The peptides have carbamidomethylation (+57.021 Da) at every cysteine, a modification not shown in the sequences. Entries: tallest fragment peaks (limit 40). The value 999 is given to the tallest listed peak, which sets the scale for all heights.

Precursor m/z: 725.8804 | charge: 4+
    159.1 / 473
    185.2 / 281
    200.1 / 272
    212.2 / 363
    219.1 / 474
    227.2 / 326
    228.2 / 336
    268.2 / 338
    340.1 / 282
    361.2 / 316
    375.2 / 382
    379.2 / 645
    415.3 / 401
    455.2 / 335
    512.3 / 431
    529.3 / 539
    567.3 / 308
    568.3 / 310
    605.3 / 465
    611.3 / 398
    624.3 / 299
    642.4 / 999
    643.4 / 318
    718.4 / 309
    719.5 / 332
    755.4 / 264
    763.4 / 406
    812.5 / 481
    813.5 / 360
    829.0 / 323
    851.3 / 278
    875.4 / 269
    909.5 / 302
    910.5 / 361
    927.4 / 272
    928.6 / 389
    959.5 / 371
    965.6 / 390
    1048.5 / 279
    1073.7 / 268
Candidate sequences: {"K(+8)IEPELDGSAQVTSHDASTNGLINFIK(+8)": "99%"}
Modifications: a heavy SILAC label on K1 and a heavy SILAC label on K27
Chemical formula: C113[13C]12H202N30[15N]4O44
Calculated monoisotopic mass: 2899.4898 Da
Precursor mass error: +0.9 ppm
Matched intensity: 49%
Taxon: Homo sapiens
Stretches of unproven order: K1-E3, P4-E5, D7-A10, Q11-T13, H15-N20, I26-K27
Fragment assignments:
    159.1 / 473 <none>
    185.2 / 281 <none>
    200.1 / 272 <none>
    212.2 / 363 <none>
    219.1 / 474 <none>
    227.2 / 326 <none>
    228.2 / 336 <none>
    268.2 / 338 <y2>
    340.1 / 282 <none>
    361.2 / 316 <b3-H2O>
    375.2 / 382 <none>
    379.2 / 645 <b3>
    415.3 / 401 <y3>
    455.2 / 335 <none>
    512.3 / 431 <none>
    529.3 / 539 <y4>
    567.3 / 308 <none>
    568.3 / 310 <none>
    605.3 / 465 <b5>
    611.3 / 398 <none>
    624.3 / 299 <y5-H2O>
    642.4 / 999 <y5>
    643.4 / 318 <y5 isotope>
    718.4 / 309 <b6>
    719.5 / 332 <y13++>
    755.4 / 264 <y6>
    763.4 / 406 <y14++>
    812.5 / 481 <y7>
    813.5 / 360 <none>
    829.0 / 323 <none>
    851.3 / 278 <none>
    875.4 / 269 <none>
    909.5 / 302 <none>
    910.5 / 361 <none>
    927.4 / 272 <y17++>
    928.6 / 389 <none>
    959.5 / 371 <b9-H2O>
    965.6 / 390 <none>
    1048.5 / 279 <b10>
    1073.7 / 268 <b21++>

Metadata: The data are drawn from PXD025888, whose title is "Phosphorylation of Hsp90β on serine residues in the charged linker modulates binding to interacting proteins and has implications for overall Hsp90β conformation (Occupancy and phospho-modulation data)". Sample source (organism): Homo sapiens. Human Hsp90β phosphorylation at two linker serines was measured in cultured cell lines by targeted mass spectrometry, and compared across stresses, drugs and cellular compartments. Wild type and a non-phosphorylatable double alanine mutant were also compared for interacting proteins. Data were collected on Orbitrap Fusion. Fragments were measured at unit resolution, so match them within 0.5 m/z.